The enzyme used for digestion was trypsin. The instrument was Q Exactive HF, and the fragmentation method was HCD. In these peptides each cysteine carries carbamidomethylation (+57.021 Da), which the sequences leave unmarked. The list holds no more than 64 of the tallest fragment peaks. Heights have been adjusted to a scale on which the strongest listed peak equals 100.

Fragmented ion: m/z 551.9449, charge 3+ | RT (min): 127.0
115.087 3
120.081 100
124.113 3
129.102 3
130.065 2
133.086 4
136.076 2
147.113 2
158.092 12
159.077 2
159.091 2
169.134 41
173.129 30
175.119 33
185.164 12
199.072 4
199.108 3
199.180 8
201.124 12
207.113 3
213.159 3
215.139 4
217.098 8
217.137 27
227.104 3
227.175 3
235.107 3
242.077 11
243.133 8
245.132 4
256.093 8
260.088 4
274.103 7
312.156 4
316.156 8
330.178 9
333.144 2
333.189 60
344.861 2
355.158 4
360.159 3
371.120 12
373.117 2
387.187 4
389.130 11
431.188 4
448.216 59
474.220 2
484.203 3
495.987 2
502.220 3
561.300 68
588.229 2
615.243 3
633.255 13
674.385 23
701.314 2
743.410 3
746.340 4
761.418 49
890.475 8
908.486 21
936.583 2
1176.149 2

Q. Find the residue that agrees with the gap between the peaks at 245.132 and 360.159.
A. The spacing of 115.027 matches aspartate (D), whose residue mass is 115.027.

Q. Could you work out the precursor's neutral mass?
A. First m/z − 1.00728, then × 3: 1652.813 Da.

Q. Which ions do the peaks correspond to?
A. 175.119 y1 +R; 333.189 y3 +SA; 448.216 y4 +D; 561.300 y5 +L; 674.385 y6 +L; 761.418 y7 +S; 908.486 y8 +F; 245.132 b2 +LM; 360.159 b3 +D; 633.255 b6 +GSE; 746.340 b7 +I; 158.092 y1-NH3; 431.188 y4-NH3; 743.410 y7-H2O; 890.475 y8-H2O; 615.243 b6-H2O; 217.137 a2; 159.077 internal-SA; 173.129 internal-SL-CO; 199.180 internal-LL-CO; 201.124 internal-SL; 207.113 internal-FS-CO; 215.139 internal-EI-CO; 217.098 internal-FS-H2O; 227.175 internal-LL; 235.107 internal-FS; 242.077 internal-DGS-H2O; 243.133 internal-EI; 256.093 internal-GSE-H2O; 260.088 internal-DGS; 274.103 internal-GSE; 387.187 internal-GSEI; 389.130 internal-DGSE; 120.081 immonium F

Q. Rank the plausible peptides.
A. LMDGSEIFSLLDSAR
Chance of being right: 99%

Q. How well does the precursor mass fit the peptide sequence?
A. The calculated m/z is 551.9433, so the error is +3.0 ppm.

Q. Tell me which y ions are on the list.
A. y1, y3, y4, y5, y6, y7 and y8.

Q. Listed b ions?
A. b2, b3, b6 and b7.

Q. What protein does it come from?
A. FERM domain-containing protein (EPB41L3, A0ABI7W948), residues 1134 to 1148.